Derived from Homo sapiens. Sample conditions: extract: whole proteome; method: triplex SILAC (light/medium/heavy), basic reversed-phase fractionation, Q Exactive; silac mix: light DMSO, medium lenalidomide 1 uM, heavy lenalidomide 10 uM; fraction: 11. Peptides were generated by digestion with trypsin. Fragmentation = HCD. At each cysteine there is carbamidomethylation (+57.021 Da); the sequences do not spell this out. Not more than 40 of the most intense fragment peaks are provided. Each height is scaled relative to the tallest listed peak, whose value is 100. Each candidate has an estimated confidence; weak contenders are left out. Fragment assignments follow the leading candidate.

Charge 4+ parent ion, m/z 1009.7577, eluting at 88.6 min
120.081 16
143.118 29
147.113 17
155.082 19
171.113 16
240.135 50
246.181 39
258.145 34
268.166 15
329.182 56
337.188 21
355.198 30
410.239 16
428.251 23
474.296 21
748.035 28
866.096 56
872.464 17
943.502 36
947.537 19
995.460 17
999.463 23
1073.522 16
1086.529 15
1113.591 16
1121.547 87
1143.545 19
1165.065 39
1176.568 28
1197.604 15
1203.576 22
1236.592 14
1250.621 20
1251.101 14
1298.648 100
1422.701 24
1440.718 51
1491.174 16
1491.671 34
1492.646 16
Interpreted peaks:
  120.081 imm F
  143.118 int(VA-CO)
  147.113 y1+
  155.082 int(GP)
  171.113 int(VA)
  240.135 b3-H2O+
  246.181 y2+
  258.145 b3+
  268.166 int(LPG)
  329.182 b4+
  355.198 int(GPSL)
  410.239 b5-H2O+
  428.251 b5+
  474.296 y4+
  748.035 y20+++
  866.096 y24+++
  1086.529 b11+
  1121.547 y20++
  1143.545 b12+
  1165.065 y21++
  1203.576 y34+++
  1298.648 y24++
  1422.701 b15-H2O+
  1440.718 b15+
ID: ASVAVSSFEHAGPSLPGLSPGACSLPARVEEEAWDLDVK - 0.90
Modifications: only the fixed ones
Theoretical neutral mass: 4034.9684 Da
Bonds covered: 11 of 38
Taxon: Homo sapiens
Residues the ladder does not order: A1-V3, S6-A11, P13-L15, P16-L18, P20-D35, L36-D37